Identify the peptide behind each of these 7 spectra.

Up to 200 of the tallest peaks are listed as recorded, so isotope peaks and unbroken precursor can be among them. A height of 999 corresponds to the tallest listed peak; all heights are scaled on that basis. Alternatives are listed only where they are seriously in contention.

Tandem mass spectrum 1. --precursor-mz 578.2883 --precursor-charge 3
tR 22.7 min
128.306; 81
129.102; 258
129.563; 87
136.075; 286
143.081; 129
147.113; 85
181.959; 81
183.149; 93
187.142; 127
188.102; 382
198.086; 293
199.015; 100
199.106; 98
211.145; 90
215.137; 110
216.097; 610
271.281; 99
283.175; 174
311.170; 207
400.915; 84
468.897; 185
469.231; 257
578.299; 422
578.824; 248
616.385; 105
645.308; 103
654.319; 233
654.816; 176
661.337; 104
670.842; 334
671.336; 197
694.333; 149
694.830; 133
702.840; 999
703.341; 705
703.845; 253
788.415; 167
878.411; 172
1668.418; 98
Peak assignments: {"129.10": "y1-H2O", "147.11": "y1", "183.15": "LP-CO internal", "187.14": "TL-CO internal", "188.10": "y3²⁺", "198.09": "b2-H2O", "199.11": "PT internal", "211.15": "LP internal", "215.14": "TL internal", "216.10": "b2", "311.17": "b3-H2O", "468.90": "y13³⁺", "469.23": "y13³⁺ isotope", "616.39": "y5", "645.31": "y12-H2O²⁺", "654.32": "y12²⁺", "654.82": "y12²⁺ isotope", "670.84": "y13-CH4SO²⁺", "694.33": "y13-NH3²⁺", "694.83": "y13-NH3²⁺ isotope", "702.84": "y13²⁺", "703.34": "y13²⁺ isotope", "703.85": "y13²⁺ 2nd isotope", "788.42": "y7"}
Proposed peptide: NTLPTGDM(+15.99)VGDKLNNK
Confidence in the match: 0.90
Lower-ranked matches: none in contention
Modified residues: oxidation on M8 | Precursor error: -1.8 ppm | Explained intensity: 72% | Observed mass: 1731.843 Da

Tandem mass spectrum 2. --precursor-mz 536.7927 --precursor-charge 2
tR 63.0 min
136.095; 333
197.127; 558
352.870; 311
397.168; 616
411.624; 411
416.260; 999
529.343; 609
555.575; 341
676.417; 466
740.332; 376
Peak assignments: {"197.13": "a2", "397.17": "b4", "416.26": "y4", "529.34": "y5", "676.42": "y6"}
Proposed peptide: (-17.03)-QIGDFLAAVR
Confidence in the match: 0.90
Lower-ranked matches: none in contention
Modified residues: cyclisation to pyroglutamate on the N-terminus | Precursor error: -0.4 ppm | Explained intensity: 65% | Observed mass: 1071.571 Da

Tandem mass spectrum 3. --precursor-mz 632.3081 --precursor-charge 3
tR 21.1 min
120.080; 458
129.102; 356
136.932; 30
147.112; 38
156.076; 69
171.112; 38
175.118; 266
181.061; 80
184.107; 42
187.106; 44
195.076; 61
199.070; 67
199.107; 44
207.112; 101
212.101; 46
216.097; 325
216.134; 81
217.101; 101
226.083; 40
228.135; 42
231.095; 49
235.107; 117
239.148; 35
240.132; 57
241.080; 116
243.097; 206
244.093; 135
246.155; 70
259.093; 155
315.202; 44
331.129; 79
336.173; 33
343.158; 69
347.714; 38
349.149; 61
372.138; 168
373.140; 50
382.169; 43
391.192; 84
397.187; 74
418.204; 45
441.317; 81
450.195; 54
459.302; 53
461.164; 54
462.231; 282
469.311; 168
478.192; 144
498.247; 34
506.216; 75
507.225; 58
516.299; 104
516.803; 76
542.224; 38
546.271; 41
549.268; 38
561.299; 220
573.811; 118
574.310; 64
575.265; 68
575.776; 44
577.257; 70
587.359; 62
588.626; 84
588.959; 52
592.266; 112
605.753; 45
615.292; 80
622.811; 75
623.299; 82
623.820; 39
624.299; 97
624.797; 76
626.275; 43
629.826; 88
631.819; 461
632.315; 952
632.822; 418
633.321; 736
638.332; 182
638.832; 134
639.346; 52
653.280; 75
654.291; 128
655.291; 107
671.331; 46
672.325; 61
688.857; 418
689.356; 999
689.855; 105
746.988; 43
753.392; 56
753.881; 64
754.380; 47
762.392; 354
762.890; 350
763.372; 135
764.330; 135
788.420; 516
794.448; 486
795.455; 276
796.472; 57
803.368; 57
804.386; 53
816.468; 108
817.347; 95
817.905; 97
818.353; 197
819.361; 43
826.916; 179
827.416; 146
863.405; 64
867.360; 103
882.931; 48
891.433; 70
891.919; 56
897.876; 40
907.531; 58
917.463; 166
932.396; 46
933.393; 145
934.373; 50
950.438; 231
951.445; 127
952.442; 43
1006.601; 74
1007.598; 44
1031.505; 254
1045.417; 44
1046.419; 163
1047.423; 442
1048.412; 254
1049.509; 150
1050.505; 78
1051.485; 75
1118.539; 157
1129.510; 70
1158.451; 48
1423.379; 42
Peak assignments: {"120.08": "immonium F", "175.12": "y1", "243.10": "b2", "372.14": "b3", "373.14": "b3 isotope", "459.30": "y4", "516.30": "y9²⁺", "516.80": "y9²⁺ isotope", "573.81": "y10²⁺", "574.31": "y10²⁺ isotope", "587.36": "y5", "629.83": "y11-NH3²⁺", "638.33": "y11²⁺", "638.83": "y11²⁺ isotope", "688.86": "y12²⁺", "753.39": "y13-H2O²⁺", "753.88": "y13-NH3²⁺", "754.38": "y13-NH3²⁺ isotope", "762.39": "y13²⁺", "762.89": "y13²⁺ isotope", "816.47": "y7", "817.91": "y14-H2O²⁺", "826.92": "y14²⁺", "827.42": "y14²⁺ isotope", "891.43": "y15²⁺"}
Proposed peptide: (+42.01)-AEEFTEDSKTQQGVKR
Confidence in the match: 0.99
Lower-ranked matches: none in contention
Modified residues: acetylation on the N-terminus | Precursor error: -2.3 ppm | Explained intensity: 21% | Observed mass: 1893.902 Da

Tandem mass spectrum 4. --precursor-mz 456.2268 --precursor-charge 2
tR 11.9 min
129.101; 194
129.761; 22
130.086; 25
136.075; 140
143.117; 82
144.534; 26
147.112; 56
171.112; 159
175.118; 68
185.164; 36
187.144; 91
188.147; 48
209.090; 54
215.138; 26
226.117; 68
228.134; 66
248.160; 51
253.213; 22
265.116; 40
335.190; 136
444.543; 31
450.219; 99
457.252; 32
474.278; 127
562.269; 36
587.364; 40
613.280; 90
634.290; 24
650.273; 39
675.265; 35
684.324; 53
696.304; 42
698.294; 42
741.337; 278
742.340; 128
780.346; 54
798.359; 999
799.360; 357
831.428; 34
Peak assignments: {"129.10": "y1-H2O", "130.09": "y1-NH3", "136.08": "immonium Y", "143.12": "a2", "147.11": "y1", "171.11": "b2", "228.13": "b3", "248.16": "y2", "335.19": "y3", "450.22": "y4", "613.28": "y5", "684.32": "y6", "741.34": "y7", "742.34": "y7 isotope", "780.35": "y8-H2O", "798.36": "y8", "799.36": "y8 isotope"}
Proposed peptide: IGGAYDSTK
Confidence in the match: 0.99
Lower-ranked matches: none in contention
Modified residues: none | Precursor error: -0.6 ppm | Explained intensity: 75% | Observed mass: 910.439 Da

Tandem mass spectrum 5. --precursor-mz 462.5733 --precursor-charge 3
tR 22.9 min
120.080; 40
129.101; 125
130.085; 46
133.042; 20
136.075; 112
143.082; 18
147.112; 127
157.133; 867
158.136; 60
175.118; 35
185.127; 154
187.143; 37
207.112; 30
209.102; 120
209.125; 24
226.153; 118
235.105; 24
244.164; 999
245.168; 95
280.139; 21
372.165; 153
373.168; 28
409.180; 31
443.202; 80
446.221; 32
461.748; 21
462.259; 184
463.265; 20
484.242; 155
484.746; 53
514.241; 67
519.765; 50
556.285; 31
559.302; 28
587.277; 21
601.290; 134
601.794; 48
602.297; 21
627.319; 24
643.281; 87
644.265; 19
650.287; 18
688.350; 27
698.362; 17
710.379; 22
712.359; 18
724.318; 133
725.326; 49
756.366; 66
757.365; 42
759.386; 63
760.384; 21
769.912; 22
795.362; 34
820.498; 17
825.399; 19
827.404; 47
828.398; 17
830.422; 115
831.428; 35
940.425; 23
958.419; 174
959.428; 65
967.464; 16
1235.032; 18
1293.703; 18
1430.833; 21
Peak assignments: {"129.10": "y1-H2O", "130.09": "y1-NH3", "136.08": "immonium Y", "143.08": "AA internal", "147.11": "y1", "157.13": "a2", "158.14": "a2 isotope", "185.13": "b2", "207.11": "YA-CO internal", "209.10": "AH internal", "226.15": "y2-H2O", "235.11": "YA internal", "244.16": "y2", "245.17": "y2 isotope", "280.14": "AHA internal", "372.17": "YAH internal", "373.17": "YAH internal isotope", "409.18": "HAAE internal", "443.20": "YAHA internal", "446.22": "y4", "484.24": "y9²⁺", "484.75": "y9²⁺ isotope", "519.77": "y10²⁺", "556.29": "b5", "559.30": "y5", "601.29": "y11²⁺", "601.79": "y11²⁺ isotope", "602.30": "y11²⁺ 2nd isotope", "627.32": "b6", "688.35": "y6", "698.36": "b7", "759.39": "y7", "760.38": "y7 isotope", "827.40": "b8", "830.42": "y8", "831.43": "y8 isotope", "967.46": "y9"}
Proposed peptide: AIYAHAAEISDPK
Confidence in the match: 0.99
Lower-ranked matches: none in contention
Modified residues: none | Precursor error: -0.4 ppm | Explained intensity: 75% | Observed mass: 1384.698 Da

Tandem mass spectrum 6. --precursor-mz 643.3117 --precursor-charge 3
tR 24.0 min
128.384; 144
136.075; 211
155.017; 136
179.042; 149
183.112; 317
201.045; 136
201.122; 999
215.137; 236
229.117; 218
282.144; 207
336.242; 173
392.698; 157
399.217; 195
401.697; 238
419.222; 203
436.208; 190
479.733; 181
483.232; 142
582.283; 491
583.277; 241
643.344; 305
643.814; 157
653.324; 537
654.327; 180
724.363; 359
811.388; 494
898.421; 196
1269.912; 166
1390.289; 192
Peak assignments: {"136.08": "immonium Y", "201.12": "a2", "229.12": "b2", "419.22": "y4", "582.28": "y5", "653.32": "y6", "654.33": "y6 isotope", "724.36": "y7", "811.39": "y8", "898.42": "y9"}
Proposed peptide: EVPTTVSTNTSSAAYANSK
Confidence in the match: 0.90
Lower-ranked matches: none in contention
Modified residues: none | Precursor error: -2.0 ppm | Explained intensity: 52% | Observed mass: 1926.913 Da

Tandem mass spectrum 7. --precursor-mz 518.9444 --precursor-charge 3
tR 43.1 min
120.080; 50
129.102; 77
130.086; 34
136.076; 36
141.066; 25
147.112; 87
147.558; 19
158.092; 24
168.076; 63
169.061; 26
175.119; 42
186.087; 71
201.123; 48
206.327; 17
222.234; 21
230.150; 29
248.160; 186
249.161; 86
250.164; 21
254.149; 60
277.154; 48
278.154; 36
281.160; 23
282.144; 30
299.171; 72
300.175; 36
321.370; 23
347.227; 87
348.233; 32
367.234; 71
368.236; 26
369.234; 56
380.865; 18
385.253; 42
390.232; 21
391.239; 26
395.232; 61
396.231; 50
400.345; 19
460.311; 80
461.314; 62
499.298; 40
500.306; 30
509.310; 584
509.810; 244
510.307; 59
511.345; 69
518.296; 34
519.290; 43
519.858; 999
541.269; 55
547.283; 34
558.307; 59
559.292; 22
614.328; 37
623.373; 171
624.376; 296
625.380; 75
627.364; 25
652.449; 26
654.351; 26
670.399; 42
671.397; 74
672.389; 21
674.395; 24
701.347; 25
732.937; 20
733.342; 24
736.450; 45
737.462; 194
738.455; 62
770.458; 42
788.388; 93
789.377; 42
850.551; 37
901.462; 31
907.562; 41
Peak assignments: {"158.09": "y1-NH3", "175.12": "y1", "385.25": "y3", "499.30": "y4", "541.27": "b5", "614.33": "y5", "654.35": "b6", "701.35": "y6", "788.39": "y7", "901.46": "y8"}
Proposed peptide: NQINALISSDNPIR
Confidence in the match: 0.90
Lower-ranked matches: none in contention
Modified residues: none | Precursor error: -3.1 ppm | Explained intensity: 7% | Observed mass: 1553.811 Da

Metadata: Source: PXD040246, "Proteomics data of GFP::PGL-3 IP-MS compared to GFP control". Sample from Caenorhabditis elegans. Conditions of this sample: material: embryos; treatment: heat stress (26 °C); extract: GFP-Trap immunoprecipitation. Protein cleavage by trypsin. MS2 spectra: HCD, acquired on Orbitrap Exploris 480.